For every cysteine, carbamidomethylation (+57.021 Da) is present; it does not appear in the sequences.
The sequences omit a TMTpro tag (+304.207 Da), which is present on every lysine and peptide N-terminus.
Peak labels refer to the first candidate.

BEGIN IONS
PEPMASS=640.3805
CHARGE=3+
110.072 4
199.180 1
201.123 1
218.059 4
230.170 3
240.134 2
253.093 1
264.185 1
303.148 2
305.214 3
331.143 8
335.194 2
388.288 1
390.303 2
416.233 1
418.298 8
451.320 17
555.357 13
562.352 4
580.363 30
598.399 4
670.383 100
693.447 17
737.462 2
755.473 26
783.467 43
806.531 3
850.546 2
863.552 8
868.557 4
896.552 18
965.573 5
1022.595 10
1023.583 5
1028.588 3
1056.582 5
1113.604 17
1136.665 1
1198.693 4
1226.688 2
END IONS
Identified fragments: 451.320 y1+; 580.363 y2+; 693.447 y3+; 806.531 y4+; 863.552 y5+; 1023.583 y6+; 1136.665 y7+; 418.298 b1+; 555.357 b2+; 670.383 b3+; 783.467 b4+; 896.552 b5+; 1056.582 b6+; 1113.604 b7+; 1226.688 b8+; 562.352 y2-H2O+; 390.303 a1+; 755.473 a4+; 868.557 a5+; 1028.588 a6+; 1198.693 a8+; 218.059 int(CG); 253.093 int(HD); 331.143 int(LCG); 110.072 H immonium; 305.214 cleaved tag
Peptide call: LHDILCGLIEK (99%)
Mods: only the fixed ones
Formula: C74[13C]14H149N17[15N]4O23S
Error: -0.5 ppm
Bonds covered: 10 of 10
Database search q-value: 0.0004
From protein: Leucine-rich PPR motif-containing protein, mitochondrial (LRPPRC, A0A9F2NB06)
Protein positions: 840-850
Species: Python bivittatus
Residues the ladder does not order: none

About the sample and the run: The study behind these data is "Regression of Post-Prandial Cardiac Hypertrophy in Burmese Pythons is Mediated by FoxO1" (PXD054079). Species of origin: Python bivittatus. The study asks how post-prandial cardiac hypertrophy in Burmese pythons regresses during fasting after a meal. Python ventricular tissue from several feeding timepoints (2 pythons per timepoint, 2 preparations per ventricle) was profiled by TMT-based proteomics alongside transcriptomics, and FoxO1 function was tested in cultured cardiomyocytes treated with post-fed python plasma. The sample: material: heart ventricle tissue; mixed: pooled feeding timepoints (TMT multiplex). Protein cleavage by trypsin. Data acquired on Q Exactive HF-X. Peaks come from MaxQuant's processed lists, in which most multiply charged fragments are given as 1+.